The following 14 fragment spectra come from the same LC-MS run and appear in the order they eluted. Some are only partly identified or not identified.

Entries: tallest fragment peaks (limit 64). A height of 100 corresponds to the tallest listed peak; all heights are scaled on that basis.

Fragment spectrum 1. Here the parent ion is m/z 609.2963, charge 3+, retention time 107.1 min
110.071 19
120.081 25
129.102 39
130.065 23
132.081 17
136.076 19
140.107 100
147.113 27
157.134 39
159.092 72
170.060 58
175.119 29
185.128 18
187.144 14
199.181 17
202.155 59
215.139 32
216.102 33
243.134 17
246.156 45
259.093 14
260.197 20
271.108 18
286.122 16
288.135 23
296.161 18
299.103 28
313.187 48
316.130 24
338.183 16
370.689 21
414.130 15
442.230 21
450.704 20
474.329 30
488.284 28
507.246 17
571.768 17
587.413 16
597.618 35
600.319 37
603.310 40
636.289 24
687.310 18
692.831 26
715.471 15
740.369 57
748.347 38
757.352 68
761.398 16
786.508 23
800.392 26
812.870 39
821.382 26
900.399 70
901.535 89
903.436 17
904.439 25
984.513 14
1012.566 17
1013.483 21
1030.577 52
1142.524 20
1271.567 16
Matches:
1) K(+56.03)QELEEIC(+57.02)HDLEAR [80%]
2) (+56.03)-KQELEEIC(+57.02)HDLEAR [10%]
Localization is not certain.
Source protein: Myosin-9 (MYH9, P35579)
Assignments under the best match:
900.399 → y_7
757.352 → y_12^2+
740.369 → y_6
313.187 → b_2
246.156 → y_2
603.310 → y_5
157.134 → a_1
812.870 → y_13-NH3^2+
748.347 → y_12-H2O^2+
175.119 → y_1
488.284 → y_4
821.382 → y_13^2+
692.831 → y_11^2+
636.289 → y_10^2+
370.689 → y_6^2+
1013.483 → y_8
442.230 → b_3
450.704 → y_7^2+
1142.524 → y_9
110.071 → immonium H
296.161 → b_2-NH3
507.246 → y_8^2+
571.768 → y_9^2+
1271.567 → y_10

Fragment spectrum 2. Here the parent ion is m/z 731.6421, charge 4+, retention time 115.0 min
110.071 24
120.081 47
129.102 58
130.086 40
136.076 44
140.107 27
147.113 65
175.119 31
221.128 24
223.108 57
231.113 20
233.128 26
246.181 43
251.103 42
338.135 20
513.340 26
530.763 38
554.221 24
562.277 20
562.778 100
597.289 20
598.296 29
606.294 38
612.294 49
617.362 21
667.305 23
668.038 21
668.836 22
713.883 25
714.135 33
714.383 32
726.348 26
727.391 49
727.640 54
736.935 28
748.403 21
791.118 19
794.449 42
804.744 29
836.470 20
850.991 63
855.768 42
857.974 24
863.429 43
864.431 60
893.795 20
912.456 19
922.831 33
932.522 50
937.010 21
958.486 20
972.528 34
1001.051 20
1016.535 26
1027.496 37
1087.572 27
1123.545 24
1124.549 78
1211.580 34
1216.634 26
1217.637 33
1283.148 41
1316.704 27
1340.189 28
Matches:
1) ASEEHLKQHYIDLK(+56.03)DRPFFPGLVK [80%]
Assignments:
147.113 → y_1
850.991 → y_14^2+
129.102 → y_1-H2O
727.640 → prec-NH3^4+ isotope
932.522 → y_15^2+
727.391 → prec-NH3^4+
612.294 → b_10^2+
120.081 → immonium F
136.076 → immonium Y
246.181 → y_2
855.768 → b_21^3+
794.449 → y_13^2+
1283.148 → b_21^2+
130.086 → y_1-NH3
530.763 → b_9^2+
714.135 → y_23^4+ isotope
714.383 → y_23^4+ 2nd isotope
736.935 → y_12^2+
726.348 → b_12^2+
513.340 → y_5
713.883 → y_23^4+
554.221 → b_5
110.071 → immonium H
667.305 → b_6
668.836 → b_11^2+
1001.051 → y_16^2+
836.470 → y_20^3+

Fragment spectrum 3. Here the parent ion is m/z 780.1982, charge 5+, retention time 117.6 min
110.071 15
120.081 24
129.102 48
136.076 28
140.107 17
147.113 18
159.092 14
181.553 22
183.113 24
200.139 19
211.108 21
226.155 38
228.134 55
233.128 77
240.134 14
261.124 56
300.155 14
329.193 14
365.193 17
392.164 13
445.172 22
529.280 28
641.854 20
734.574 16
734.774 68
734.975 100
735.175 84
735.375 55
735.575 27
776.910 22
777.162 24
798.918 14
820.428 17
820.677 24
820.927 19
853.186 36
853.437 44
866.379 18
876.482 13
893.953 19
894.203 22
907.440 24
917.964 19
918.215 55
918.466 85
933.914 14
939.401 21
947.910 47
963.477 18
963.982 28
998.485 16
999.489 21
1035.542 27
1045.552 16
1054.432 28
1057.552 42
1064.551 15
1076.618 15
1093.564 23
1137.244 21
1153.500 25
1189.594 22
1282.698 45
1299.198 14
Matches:
1) INPYMSSPC(+57.02)HIEMILTEKEQIVPKPEEEVAQKK via the M+1 peak [60%]
Assignments:
734.975 → y_31^5+ 2nd isotope
735.175 → y_31^5+ 3rd isotope
734.774 → y_31^5+ isotope
228.134 → b_2
129.102 → y_1-H2O
1282.698 → y_11
1057.552 → y_9
529.280 → y_9^2+
136.076 → immonium Y
211.108 → b_2-NH3
641.854 → y_11^2+
200.139 → a_2
147.113 → y_1
734.574 → y_31^5+
110.071 → immonium H
876.482 → y_15^2+

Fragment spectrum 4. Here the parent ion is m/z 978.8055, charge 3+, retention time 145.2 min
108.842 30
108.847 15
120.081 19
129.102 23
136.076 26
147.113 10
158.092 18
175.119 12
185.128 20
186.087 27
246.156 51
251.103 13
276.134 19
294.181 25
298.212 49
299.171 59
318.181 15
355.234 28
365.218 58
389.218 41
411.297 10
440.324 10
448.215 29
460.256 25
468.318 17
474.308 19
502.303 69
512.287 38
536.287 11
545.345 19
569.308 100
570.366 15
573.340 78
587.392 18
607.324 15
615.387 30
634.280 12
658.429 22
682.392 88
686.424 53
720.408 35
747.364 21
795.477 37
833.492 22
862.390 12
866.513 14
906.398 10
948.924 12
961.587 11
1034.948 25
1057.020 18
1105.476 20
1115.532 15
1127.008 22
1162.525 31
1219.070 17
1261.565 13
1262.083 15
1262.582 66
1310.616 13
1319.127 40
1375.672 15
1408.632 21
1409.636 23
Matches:
1) NALLSLAK(+56.03)GDRSEDFGVNEDLADSDAR [30%]
Assignments:
299.171 → b_3
246.156 → y_2
448.215 → y_4
186.087 → b_2
1409.636 → y_13 isotope
747.364 → y_7
1408.632 → y_13
1105.476 → y_10
120.081 → immonium F
158.092 → a_2
1262.083 → y_23^2+
1261.565 → y_12
862.390 → y_8
634.280 → y_6
175.119 → y_1

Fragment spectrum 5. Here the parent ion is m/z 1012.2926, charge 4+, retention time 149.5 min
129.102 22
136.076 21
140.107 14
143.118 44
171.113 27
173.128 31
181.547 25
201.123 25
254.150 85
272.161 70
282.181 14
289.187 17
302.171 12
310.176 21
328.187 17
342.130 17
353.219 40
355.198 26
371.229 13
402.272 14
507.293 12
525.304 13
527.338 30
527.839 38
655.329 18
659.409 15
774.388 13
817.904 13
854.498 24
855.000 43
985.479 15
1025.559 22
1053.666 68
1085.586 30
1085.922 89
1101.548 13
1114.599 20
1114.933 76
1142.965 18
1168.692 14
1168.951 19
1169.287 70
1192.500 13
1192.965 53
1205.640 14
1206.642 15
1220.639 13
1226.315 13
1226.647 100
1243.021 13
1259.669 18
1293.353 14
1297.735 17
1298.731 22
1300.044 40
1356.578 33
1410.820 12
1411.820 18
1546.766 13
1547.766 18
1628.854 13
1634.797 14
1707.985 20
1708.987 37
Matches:
1) GITVTAYSPLGSPDRPWAKPEDPSLLEDPK(+56.03)IKEIAAK [35%]
Assignments:
1226.647 → b_13-H2O
254.150 → b_3-H2O
272.161 → b_3
1053.666 → y_9
143.118 → a_2
855.000 → y_15^2+ isotope
353.219 → b_4-H2O
527.839 → y_9^2+ isotope
1708.987 → y_15 isotope
527.338 → y_9^2+
171.113 → b_2
355.198 → internal KPE
201.123 → y_2-NH3
854.498 → y_15^2+
1298.731 → y_11 isotope
129.102 → y_1-H2O
136.076 → immonium Y
1707.985 → y_15
655.329 → internal PSLLED
1411.820 → y_12 isotope
342.130 → internal PED
289.187 → y_3
1297.735 → y_11
659.409 → y_6
1168.692 → y_10
402.272 → y_4
371.229 → b_4
525.304 → b_6-H2O
302.171 → internal TVT
1410.820 → y_12

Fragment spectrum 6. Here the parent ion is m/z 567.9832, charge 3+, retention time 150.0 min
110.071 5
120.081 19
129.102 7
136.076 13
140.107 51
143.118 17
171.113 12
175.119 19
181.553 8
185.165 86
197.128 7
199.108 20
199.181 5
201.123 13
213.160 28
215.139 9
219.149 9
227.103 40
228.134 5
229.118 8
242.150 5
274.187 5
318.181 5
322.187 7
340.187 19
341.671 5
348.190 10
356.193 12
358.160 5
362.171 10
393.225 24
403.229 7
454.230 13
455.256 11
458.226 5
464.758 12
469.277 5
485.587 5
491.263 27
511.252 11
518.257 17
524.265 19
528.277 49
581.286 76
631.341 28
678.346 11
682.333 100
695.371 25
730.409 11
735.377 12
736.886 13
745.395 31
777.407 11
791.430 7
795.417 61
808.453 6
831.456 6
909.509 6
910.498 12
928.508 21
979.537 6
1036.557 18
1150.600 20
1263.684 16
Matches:
1) VIPELNGK(+56.03)LTGMAFR [80%]
2) VLPELNGK(+56.03)LTGMAFR [10%]
Leucine and isoleucine cannot be told apart here.
Assignments under the best match:
682.333 → y_6
185.165 → a_2
581.286 → y_5
795.417 → y_7
227.103 → internal PE
745.395 → y_13^2+
213.160 → b_2
695.371 → internal PELNGK(+56.03)
393.225 → y_3
1150.600 → y_10
199.108 → internal PE-CO
120.081 → immonium F
524.265 → y_4
175.119 → y_1
340.187 → internal IPE
1036.557 → y_9
1263.684 → y_11
454.230 → internal PELN
736.886 → y_13-NH3^2+
356.193 → internal NGK(+56.03)
511.252 → internal PELNG
777.407 → y_7-H2O
215.139 → internal LT
197.128 → internal LT-H2O
322.187 → y_2
979.537 → y_8
469.277 → internal LNGK(+56.03)
341.671 → y_6^2+
242.150 → internal GK(+56.03)
228.134 → internal LN

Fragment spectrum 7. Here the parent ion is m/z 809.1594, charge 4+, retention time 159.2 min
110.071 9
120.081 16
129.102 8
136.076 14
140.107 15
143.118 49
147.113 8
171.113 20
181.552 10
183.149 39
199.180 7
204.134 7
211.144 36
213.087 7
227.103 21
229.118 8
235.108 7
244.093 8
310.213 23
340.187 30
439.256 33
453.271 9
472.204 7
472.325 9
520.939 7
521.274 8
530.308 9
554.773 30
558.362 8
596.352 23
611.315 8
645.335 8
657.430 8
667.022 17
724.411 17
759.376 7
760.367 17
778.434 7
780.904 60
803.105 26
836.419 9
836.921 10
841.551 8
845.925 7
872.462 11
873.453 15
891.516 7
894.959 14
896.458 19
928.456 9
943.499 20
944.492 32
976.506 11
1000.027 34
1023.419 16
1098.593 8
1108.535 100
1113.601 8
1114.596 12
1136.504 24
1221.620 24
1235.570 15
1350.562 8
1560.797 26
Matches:
1) YASIC(+57.02)QQN(+0.98)GIVPIVEPEILPDGDHDLK(+56.03)R [35%]
Assignments:
1108.535 → y_9
780.904 → y_13^2+
143.118 → internal GI-CO
183.149 → internal PI-CO
211.144 → internal PI
1000.027 → y_17^2+
439.256 → internal PIVE
340.187 → internal PEI
554.773 → y_9^2+
1560.797 → y_13
1136.504 → b_10
1221.620 → y_10
310.213 → internal IVP
227.103 → internal EP
171.113 → internal GI
896.458 → y_7
667.022 → y_17^3+
724.411 → y_5
1023.419 → b_9
1235.570 → b_11
136.076 → immonium Y
894.959 → y_15^2+
836.921 → y_14-H2O^2+ isotope
472.325 → y_3
453.271 → internal PEIL
110.071 → immonium H
836.419 → y_14-H2O^2+
521.274 → y_13^3+ isotope
229.118 → internal VE
244.093 → internal QN(+0.98)
611.315 → y_10^2+
213.087 → internal PD
235.108 → b_2
520.939 → y_13^3+

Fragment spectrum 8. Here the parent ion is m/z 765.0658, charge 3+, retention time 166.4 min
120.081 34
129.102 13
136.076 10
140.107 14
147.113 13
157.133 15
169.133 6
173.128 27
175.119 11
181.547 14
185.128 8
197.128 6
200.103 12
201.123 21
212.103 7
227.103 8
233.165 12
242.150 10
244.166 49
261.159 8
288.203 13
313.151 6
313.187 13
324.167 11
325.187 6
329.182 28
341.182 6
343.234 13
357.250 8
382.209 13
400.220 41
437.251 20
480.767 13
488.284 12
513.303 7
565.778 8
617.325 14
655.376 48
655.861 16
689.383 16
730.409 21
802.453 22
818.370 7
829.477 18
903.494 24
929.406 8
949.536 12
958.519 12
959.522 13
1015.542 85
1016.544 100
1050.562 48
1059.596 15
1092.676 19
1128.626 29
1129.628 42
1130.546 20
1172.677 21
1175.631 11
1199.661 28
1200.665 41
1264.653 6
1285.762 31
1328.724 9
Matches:
1) ALQDFK(+56.03)EGNAIFTFPNTPVK [35%]
Assignments:
1050.562 → y_9
655.376 → y_6
120.081 → immonium F
903.494 → y_8
802.453 → y_7
1130.546 → b_10
157.133 → a_2
313.187 → b_3
129.102 → y_1-H2O
147.113 → y_1
343.234 → y_3
565.778 → b_10^2+
185.128 → b_2
313.151 → internal PNT

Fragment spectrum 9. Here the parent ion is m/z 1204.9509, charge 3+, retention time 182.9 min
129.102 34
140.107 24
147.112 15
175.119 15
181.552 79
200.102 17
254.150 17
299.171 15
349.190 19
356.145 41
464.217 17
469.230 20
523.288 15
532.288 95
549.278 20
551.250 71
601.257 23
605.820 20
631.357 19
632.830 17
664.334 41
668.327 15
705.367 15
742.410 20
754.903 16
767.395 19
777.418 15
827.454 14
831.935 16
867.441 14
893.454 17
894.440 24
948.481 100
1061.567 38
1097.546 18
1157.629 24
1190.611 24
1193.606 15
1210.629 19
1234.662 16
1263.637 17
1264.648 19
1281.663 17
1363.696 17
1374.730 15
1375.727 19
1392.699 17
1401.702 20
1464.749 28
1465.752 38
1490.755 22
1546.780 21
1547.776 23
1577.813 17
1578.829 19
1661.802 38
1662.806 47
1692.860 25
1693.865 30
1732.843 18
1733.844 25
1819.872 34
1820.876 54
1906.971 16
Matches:
1) QSKPVTTPEEIAQVATISANGDK(+57.02)EIGNIISDAMK [75%]
Assignments:
948.481 → y_9
551.250 → y_5
1820.876 → y_17 isotope
1662.806 → y_15 isotope
356.145 → internal PEE
664.334 → y_6
1061.567 → y_10
1661.802 → y_15
1819.872 → y_17
129.102 → y_1-H2O
1733.844 → y_16 isotope
1190.611 → y_11
1547.776 → y_14
1490.755 → y_13
549.278 → b_10^2+
742.410 → b_7
469.230 → internal PEEI
605.820 → b_11^2+
349.190 → y_3
1375.727 → y_12
1264.648 → b_12-NH3
1210.629 → b_11
1097.546 → b_10
1732.843 → y_16
1281.663 → b_12
1392.699 → b_13-NH3
1577.813 → y_30-H2O^2+
464.217 → y_4
632.830 → b_12-NH3^2+
200.102 → internal AQ
831.935 → b_16-H2O^2+
754.903 → b_14^2+
299.171 → internal AQV
705.367 → b_13^2+
668.327 → internal PEEIAQ
777.418 → y_7
523.288 → b_5-NH3
1193.606 → b_11-NH3
147.112 → y_1

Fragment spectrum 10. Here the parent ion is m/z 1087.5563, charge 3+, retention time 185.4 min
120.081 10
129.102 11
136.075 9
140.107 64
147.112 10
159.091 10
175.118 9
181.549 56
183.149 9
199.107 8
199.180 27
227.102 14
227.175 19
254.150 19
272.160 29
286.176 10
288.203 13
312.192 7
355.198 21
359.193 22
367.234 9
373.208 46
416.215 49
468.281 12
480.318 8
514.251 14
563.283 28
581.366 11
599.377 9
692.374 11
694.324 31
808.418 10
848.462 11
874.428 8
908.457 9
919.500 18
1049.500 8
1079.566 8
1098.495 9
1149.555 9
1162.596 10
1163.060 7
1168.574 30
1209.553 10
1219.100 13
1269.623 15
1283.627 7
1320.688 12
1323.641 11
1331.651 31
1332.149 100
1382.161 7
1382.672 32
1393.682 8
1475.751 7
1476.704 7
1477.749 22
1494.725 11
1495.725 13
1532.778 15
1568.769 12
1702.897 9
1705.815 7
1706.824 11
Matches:
1) LLSK(+56.03)TPELNLDQFHDK(+56.03)TPYTIMFGPDK [90%]
PTMs: propionylation on K4 and propionylation on K16
Calculated mass: 3259.6475 Da
Source protein: Calnexin (CANX, P27824)
Assignments:
416.215 → y_4
373.208 → internal SK(+56.03)T
1331.651 → y_22^2+
694.324 → y_6
1168.574 → y_10
563.283 → y_5
199.180 → a_2
359.193 → y_3
355.198 → internal SK(+56.03)T-H2O
227.175 → b_2
1269.623 → y_11
1568.769 → y_13
129.102 → y_1-H2O
1706.824 → y_14 isotope
581.366 → b_5-H2O
120.081 → immonium F
147.112 → y_1
136.075 → immonium Y
908.457 → y_8
599.377 → b_5
480.318 → b_4-H2O
1705.815 → y_14
1382.161 → y_23^2+

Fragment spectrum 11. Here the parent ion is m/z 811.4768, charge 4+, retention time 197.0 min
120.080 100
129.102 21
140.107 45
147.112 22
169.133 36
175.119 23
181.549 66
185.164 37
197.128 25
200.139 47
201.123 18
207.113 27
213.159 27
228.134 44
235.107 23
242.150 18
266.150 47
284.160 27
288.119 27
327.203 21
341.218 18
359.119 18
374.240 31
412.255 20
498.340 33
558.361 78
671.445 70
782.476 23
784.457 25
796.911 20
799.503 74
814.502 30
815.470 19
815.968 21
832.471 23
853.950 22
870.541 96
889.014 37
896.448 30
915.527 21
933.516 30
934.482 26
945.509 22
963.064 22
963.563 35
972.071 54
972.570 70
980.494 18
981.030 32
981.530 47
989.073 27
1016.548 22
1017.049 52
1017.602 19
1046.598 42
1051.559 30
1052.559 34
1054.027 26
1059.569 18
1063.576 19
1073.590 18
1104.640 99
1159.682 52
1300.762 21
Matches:
1) LVNLQHLDLLNN(+0.98)KLVTLPVSFAQLK(+56.03)NLK [55%]
2) LVNLQHLDLLN(+0.98)NKLVTLPVSFAQLK(+56.03)NLK [30%]
Source protein: Leucine-rich repeat-containing protein 59 (LRRC59, Q96AG4)
Assignments under the best match:
120.080 → immonium F
1104.640 → y_9
870.541 → y_7
558.361 → y_4
799.503 → y_6
972.570 → b_17^2+ isotope
671.445 → y_5
972.071 → b_17^2+
1159.682 → b_10
200.139 → internal NL-CO
266.150 → internal PVS-H2O
228.134 → internal NL
1046.598 → b_9
185.164 → a_2
169.133 → internal PV-CO
963.563 → b_17-NH3^2+
374.240 → y_3
933.516 → b_8
213.159 → b_2
207.113 → internal SF-CO
284.160 → internal PVS
197.128 → internal PV
782.476 → y_6-NH3
235.107 → internal SF
963.064 → b_17-H2O^2+
147.112 → y_1
129.102 → y_1-H2O
915.527 → b_16^2+
815.968 → b_14^2+ isotope
1300.762 → y_11
327.203 → b_3
412.255 → internal LK(+56.03)N
1017.602 → y_8
815.470 → b_14^2+
341.218 → internal LLN
201.123 → internal VT
242.150 → internal LQ

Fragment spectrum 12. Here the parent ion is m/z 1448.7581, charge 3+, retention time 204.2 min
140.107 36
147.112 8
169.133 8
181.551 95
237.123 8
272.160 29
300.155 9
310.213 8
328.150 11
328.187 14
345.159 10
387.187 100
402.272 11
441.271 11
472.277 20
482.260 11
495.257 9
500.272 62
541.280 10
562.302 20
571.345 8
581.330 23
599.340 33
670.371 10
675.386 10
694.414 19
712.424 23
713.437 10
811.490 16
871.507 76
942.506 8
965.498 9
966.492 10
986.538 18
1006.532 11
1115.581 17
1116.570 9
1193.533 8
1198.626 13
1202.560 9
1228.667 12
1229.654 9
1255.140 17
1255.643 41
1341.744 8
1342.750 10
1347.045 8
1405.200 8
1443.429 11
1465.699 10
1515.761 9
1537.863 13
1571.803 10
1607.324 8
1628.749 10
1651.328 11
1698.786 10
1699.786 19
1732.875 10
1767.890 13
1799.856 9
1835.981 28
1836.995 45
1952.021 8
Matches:
1) SK(+56.03)DIVLVAYSALGSHREEPWVDPNSPVLLEDPVLC(+57.02)ALAK [40%]
Assignments:
387.187 → b_3
871.507 → y_8
500.272 → b_4
1836.995 → y_17 isotope
1255.643 → b_22^2+ isotope
599.340 → b_5
272.160 → b_2
1835.981 → y_17
581.330 → b_5-H2O
712.424 → b_6
562.302 → y_5
472.277 → a_4
694.414 → b_6-H2O
986.538 → y_9
1255.140 → b_22^2+
1115.581 → y_10
811.490 → b_7
328.187 → internal DIV
1537.863 → y_14
1228.667 → y_11
402.272 → y_4
441.271 → internal DIVL
482.260 → b_4-H2O
1006.532 → b_18^2+
345.159 → internal LC(+57.02)A
1342.750 → y_12 isotope
541.280 → internal PVLC(+57.02)A
675.386 → y_6
300.155 → internal K(+56.03)D
495.257 → internal PNSPV
147.112 → y_1
571.345 → a_5
310.213 → internal PVL
1341.744 → y_12

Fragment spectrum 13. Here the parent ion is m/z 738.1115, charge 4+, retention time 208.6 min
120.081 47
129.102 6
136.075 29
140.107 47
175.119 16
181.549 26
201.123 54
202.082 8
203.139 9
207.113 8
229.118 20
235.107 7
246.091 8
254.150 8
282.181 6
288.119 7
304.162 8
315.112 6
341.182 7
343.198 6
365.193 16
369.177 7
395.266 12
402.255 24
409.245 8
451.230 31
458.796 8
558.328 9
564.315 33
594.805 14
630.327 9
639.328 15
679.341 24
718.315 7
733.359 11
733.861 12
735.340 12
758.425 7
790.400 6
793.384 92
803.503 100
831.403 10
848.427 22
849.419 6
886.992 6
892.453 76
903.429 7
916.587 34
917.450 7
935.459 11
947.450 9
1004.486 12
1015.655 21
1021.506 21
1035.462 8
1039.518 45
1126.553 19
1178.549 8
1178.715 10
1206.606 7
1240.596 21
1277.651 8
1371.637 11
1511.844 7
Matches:
1) QVHPDTGISSK(+56.03)AMGIMNSFVNDIFER [90%]
PTMs: propionylation on K11
Calculated mass: 2948.4161 Da
Assignments:
793.384 → y_6
892.453 → y_7
201.123 → internal IS
120.081 → immonium F
1039.518 → y_8
564.315 → y_4
451.230 → y_3
679.341 → y_5
848.427 → b_8
1021.506 → y_8-H2O
1240.596 → y_10
229.118 → internal DI
1126.553 → y_9
365.193 → b_3
175.119 → y_1
639.328 → b_12^2+
594.805 → b_11-H2O^2+
735.340 → b_7
1004.486 → b_10-H2O
733.861 → prec-NH3^4+
935.459 → b_9
1371.637 → y_11
733.359 → b_14^2+
831.403 → b_8-NH3
630.327 → b_12-H2O^2+
947.450 → b_18-NH3^2+
202.082 → internal NS
207.113 → internal SF-CO
1277.651 → b_12
304.162 → y_2
246.091 → internal MN
903.429 → b_17-H2O^2+
1206.606 → b_11
917.450 → b_9-H2O
718.315 → b_7-NH3
235.107 → internal SF
343.198 → internal SK(+56.03)A

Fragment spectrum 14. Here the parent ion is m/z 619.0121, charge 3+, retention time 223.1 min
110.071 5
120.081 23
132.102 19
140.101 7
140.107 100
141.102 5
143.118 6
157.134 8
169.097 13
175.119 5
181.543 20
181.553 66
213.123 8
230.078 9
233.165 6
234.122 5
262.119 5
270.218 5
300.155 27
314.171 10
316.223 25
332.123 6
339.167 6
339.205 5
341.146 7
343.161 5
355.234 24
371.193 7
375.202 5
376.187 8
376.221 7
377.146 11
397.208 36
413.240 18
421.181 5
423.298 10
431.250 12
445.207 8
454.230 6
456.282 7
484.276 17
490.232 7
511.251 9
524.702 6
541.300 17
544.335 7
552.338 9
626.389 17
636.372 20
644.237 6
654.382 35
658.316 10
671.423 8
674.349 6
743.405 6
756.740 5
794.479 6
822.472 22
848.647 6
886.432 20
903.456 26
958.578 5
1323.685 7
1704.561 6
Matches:
1) GLK(+56.03)EGIPALDNFLDK(+56.03)L [90%]
PTMs: propionylation on K3 and propionylation on K15
Calculated mass: 1854.0139 Da
Source protein: Elongation factor 2 (EEF2, P13639)
Assignments:
397.208 → internal EGIP
654.382 → b_6
300.155 → internal EGI
316.223 → y_2
355.234 → b_3
120.081 → immonium F
822.472 → b_8
636.372 → b_6-H2O
132.102 → y_1
413.240 → y_3-H2O
626.389 → a_6
484.276 → b_4
541.300 → b_5
431.250 → y_3
377.146 → internal DNF
658.316 → internal PALDNF
511.251 → internal PALDN
376.187 → internal FLD
376.221 → b_7^2+
490.232 → internal LDNF
456.282 → a_4
371.193 → internal K(+56.03)EG
544.335 → y_4
143.118 → a_2
794.479 → a_8
375.202 → internal NFL
339.205 → internal GIPA
343.161 → internal LDN

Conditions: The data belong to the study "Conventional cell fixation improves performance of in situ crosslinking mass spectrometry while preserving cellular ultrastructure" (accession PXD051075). Organisms in this study: Escherichia coli and Homo sapiens. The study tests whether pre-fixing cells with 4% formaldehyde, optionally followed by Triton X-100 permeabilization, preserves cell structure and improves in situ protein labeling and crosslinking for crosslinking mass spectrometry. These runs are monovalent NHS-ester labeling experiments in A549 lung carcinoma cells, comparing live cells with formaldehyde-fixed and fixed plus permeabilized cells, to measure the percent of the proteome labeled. The sample: strain: A549; material: cells; treatment: no fixation; dose: 1 mM labeling reagent; time: 30 min labeling; medium: Ham's F-12K with 10% FBS. The protease here was trypsin. Spectra were acquired by HCD fragmentation; the instrument was Orbitrap Eclipse.